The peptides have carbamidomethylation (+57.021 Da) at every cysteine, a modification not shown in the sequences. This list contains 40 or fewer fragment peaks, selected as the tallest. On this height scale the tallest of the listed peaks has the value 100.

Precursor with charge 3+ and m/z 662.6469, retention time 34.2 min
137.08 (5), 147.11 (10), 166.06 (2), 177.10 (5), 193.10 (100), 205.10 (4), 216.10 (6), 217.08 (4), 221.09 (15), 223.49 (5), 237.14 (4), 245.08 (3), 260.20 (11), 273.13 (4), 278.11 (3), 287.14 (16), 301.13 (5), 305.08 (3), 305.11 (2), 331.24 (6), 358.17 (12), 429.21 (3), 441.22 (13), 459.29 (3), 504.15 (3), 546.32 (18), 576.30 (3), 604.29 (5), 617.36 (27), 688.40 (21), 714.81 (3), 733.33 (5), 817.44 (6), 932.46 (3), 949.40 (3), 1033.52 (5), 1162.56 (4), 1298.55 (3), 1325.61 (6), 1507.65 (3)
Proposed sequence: GYGFVHYETDEAASQAIK, 99%
Modified residues: none | Chemical formula: C89H128N22O30 | Calculated monoisotopic mass: 1984.9167 Da | Bonds covered: 14 of 17 | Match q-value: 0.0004 | Observed mass: 1984.919 Da | Stretches of unproven order: G1-Y2, F4-H6
Peak annotations: 193.10 a2, 617.36 y6, 688.40 y7, 546.32 y5, 287.14 int. ASQ, 221.09 b2, 441.22 int. GFVH, 358.17 int. AASQ, 260.20 y2, 147.11 y1, 216.10 int. SQ, 1325.61 y12, 331.24 y3, 817.44 y8, 1033.52 y10, 177.10 int. GF-CO, 301.13 int. HY, 237.14 int. VH, 273.13 int. HY-CO, 217.08 int. TD, 205.10 int. GF, 1162.56 y11, 278.11 b3, 1298.55 b11, 932.46 y9, 459.29 y4, 245.08 int. DE

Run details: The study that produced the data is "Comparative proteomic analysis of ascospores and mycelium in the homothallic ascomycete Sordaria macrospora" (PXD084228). Biological source: Sordaria macrospora. Experimental condition: genotype: wild type; medium: SWG medium. The protease used was trypsin. Acquisition: HCD on Q Exactive HF.